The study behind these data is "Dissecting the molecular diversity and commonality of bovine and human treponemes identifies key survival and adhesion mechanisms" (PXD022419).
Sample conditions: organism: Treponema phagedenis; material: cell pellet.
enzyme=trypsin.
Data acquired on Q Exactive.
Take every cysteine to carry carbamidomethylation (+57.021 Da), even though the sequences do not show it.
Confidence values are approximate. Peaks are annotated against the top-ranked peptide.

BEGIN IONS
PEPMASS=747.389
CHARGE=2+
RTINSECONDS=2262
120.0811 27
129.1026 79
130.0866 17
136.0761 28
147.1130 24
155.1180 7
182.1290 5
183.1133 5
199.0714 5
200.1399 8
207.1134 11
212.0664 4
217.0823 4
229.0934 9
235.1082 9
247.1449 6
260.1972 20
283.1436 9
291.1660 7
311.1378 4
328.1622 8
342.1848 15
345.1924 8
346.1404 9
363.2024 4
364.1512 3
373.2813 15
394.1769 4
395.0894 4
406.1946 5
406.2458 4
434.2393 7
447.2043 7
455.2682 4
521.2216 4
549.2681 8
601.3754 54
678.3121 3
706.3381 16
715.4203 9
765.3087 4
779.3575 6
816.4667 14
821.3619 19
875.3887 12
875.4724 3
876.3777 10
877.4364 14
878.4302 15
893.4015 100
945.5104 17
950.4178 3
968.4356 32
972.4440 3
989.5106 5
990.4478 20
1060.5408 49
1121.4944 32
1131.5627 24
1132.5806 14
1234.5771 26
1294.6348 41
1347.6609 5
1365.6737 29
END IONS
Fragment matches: 147.1130 -> y1 +K, 260.1972 -> y2 +L, 373.2813 -> y3 +L, 601.3754 -> y5 +PM, 715.4203 -> y6 +N, 816.4667 -> y7 +T, 945.5104 -> y8 +E, 1060.5408 -> y9 +D, 1131.5627 -> y10 +A, 1294.6348 -> y11 +Y, 1365.6737 -> y12 +A, 200.1399 -> b2 +KA, 363.2024 -> b3 +Y, 434.2393 -> b4 +A, 549.2681 -> b5 +D, 678.3121 -> b6 +E, 779.3575 -> b7 +T, 893.4015 -> b8 +N, 447.2043 -> b8²⁺, 990.4478 -> b9 +P, 1121.4944 -> b10 +M, 1234.5771 -> b11 +L, 1347.6609 -> b12 +L, 129.1026 -> y1-H2O, 130.0866 -> y1-NH3, 182.1290 -> b2-H2O, 183.1133 -> b2-NH3, 345.1924 -> b3-H2O, 875.3887 -> b8-H2O, 876.3777 -> b8-NH3, 972.4440 -> b9-H2O, 406.2458 -> a4, 207.1134 -> int AY-CO, 235.1082 -> int AY, 342.1848 -> int PML, 455.2682 -> int PMLL, 136.0761 -> imm(Y)
ID: KAYADETNPMLLK (99%)
Theoretical neutral mass: 1492.7596 Da
Observed mass: 1492.763 Da
Residues whose order the peaks leave open: none
Probable second peptide in the scan: ESFYFDGKDDSGK [z=2] - 217.0823 -> b2, 291.1660 -> y3, 364.1512 -> b3, 406.1946 -> y4, 521.2216 -> y5, 706.3381 -> y7, 821.3619 -> y8, 968.4356 -> y9